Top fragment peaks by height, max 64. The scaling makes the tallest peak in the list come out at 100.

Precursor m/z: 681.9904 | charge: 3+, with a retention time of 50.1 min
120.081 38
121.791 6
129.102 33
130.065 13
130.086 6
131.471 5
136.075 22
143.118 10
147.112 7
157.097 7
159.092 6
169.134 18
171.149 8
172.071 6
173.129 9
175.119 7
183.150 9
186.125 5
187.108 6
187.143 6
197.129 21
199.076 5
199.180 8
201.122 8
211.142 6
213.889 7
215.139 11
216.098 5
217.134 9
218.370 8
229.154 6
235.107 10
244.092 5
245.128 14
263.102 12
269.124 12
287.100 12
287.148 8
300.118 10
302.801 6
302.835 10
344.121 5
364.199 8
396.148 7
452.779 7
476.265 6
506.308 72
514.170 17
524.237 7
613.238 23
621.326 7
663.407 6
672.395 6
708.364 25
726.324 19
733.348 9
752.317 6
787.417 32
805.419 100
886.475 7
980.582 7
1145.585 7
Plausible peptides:
  NM[+15.9949]HDVIGNDGAVPSDFRAL, 90%
Mods: oxidation on M2 | Calculated monoisotopic mass: 2042.9480 Da | Bond coverage: 6 of 18 | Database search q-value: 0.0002 | Cleavage: one end was not made by the enzyme | Order not shown by the fragments: N1-D4, G7-V12, S14-D15, F16-L19
Interpreted peaks: y4+ 506.308, y6+ +SD 708.364, y7+ +P 805.419, b4+ 514.170, b5+ +V 613.238, b6+ +I 726.324, y8-H2O+ 886.475, internal VP-CO 169.134, internal GN 172.071, internal VP 197.129, internal DF-CO 235.107, internal DGA 244.092, internal DF 263.102, internal GND 287.100, internal PSD 300.118, internal GNDG 344.121, F immonium 120.081

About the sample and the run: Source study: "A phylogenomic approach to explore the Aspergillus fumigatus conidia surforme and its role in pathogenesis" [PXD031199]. The sample: material: conidial surface peptides (trypsin shaving); medium: potato dextrose agar. The protease used was trypsin. Run on Q Exactive HF.